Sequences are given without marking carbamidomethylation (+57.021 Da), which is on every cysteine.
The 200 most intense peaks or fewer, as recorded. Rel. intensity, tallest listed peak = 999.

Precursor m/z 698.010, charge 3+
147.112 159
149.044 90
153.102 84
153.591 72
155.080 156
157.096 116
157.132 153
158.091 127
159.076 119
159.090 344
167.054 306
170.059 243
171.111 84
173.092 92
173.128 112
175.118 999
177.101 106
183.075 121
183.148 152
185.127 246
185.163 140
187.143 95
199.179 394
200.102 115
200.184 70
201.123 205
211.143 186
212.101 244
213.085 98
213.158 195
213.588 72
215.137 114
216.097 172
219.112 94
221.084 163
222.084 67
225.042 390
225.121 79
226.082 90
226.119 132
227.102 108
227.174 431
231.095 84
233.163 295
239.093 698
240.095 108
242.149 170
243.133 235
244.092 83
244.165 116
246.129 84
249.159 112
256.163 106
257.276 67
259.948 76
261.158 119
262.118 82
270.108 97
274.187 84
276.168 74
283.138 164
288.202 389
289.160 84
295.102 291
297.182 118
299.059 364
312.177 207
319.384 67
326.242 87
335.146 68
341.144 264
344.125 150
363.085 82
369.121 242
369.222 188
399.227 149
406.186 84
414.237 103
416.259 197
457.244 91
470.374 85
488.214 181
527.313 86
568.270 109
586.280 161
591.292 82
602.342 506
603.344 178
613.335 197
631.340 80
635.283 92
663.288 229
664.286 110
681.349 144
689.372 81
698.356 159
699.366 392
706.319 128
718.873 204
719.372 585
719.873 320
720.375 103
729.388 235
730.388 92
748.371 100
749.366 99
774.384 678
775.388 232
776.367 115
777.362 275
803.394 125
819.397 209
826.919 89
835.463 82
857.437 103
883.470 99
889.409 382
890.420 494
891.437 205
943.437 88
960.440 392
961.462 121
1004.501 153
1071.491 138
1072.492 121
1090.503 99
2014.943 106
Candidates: {"IPNEFFAALEADGDWQLR": "99%"}
Modified residues: none | Formula: C96H138N24O29 | Calculated monoisotopic mass: 2091.0062 Da | Matched intensity: 27% | Taxon: Nitrospira moscoviensis
Fragment annotation:
* 158.091 = y1-NH3
* 159.090 = Imm-W
* 175.118 = y1
* 183.148 = a2
* 211.143 = b2
* 244.092 = ADG internal
* 256.163 = AAL internal
* 288.202 = y2
* 341.144 = PNE internal
* 416.259 = y3
* 488.214 = PNEF internal
* 602.342 = y4
* 603.344 = y4 13C
* 706.319 = PNEFFA internal
* 748.371 = b6
* 774.384 = y6
* 775.388 = y6 13C
* 819.397 = b7
* 889.409 = y7
* 960.440 = y8
* 1071.491 = y9-H2O
* 1072.492 = y9-H2O 13C

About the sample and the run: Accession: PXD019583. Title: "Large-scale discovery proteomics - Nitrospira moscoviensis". The sample originates from Nitrospira moscoviensis. The sample: run type: fraction series; strain: M-1; genome: NZ_CP011801.1; material: cells; medium: NOB mineral salts medium with nitrite; setting: membrane bioreactor, steady state; extract: soluble protein fraction, high pH reversed-phase fractionated; fraction: high pH fraction 6. The digestion used trypsin. The mass spectrometer used for acquisition was Q Exactive.